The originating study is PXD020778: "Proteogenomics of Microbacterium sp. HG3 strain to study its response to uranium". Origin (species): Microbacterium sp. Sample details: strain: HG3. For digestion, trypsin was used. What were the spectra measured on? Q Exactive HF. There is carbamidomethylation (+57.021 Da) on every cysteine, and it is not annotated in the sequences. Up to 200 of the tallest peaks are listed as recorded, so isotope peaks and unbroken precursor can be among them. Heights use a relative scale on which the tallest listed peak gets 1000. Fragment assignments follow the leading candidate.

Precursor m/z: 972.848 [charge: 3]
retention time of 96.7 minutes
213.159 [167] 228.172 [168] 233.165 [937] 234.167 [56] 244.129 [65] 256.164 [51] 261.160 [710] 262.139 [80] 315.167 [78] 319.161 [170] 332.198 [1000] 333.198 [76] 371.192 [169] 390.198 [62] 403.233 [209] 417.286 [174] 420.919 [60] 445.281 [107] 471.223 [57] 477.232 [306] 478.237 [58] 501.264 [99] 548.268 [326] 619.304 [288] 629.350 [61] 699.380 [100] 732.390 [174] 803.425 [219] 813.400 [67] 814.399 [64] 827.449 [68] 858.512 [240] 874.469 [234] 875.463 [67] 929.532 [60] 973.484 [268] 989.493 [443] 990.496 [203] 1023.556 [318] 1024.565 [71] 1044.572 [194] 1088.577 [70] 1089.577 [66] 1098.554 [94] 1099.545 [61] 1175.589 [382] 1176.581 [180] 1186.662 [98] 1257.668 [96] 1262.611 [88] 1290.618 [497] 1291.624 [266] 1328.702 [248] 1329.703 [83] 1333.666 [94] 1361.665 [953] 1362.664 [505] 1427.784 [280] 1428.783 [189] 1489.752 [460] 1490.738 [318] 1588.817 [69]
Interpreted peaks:
262.139  y2 +DK
319.161  y3 +G
390.198  y4 +A
477.232  y5 +S
548.268  y6 +A
619.304  y7 +A
732.390  y8 +L
803.425  y9 +A
874.469  y10 +A
989.493  y11 +D
1175.589  y13 +SV
1290.618  y14 +D
1361.665  y15 +A
1489.752  y16 +K
1588.817  y17 +V
261.160  b2 +FI
332.198  b3 +A
445.281  b4 +L
858.512  b8
929.532  b9 +A
1044.572  b10 +D
1186.662  b12 +AA
1257.668  b13 +A
629.350  b13++
1328.702  b14 +A
1427.784  b15 +V
244.129  y2-H2O
233.165  a2
417.286  a4
228.172  int. KV
256.164  int. ALA
315.167  int. ADK
371.192  int. ALAD
234.167  a2 M+1
333.198  b3 M+1
478.237  y5 M+1
990.496  y11 M+1
1291.624  y14 M+1
1329.703  b14 M+1
1362.664  y15 M+1
1428.783  b15 M+1
Hits:
1. FIALADKVADAAAAVKADSVDAALAASAGDK (99%)
Chemical formula: C127H210N34O44
Bonds covered: 23 of 30
Residues whose order the peaks leave open: F1-I2, A5-V8, S19-V20, D30-K31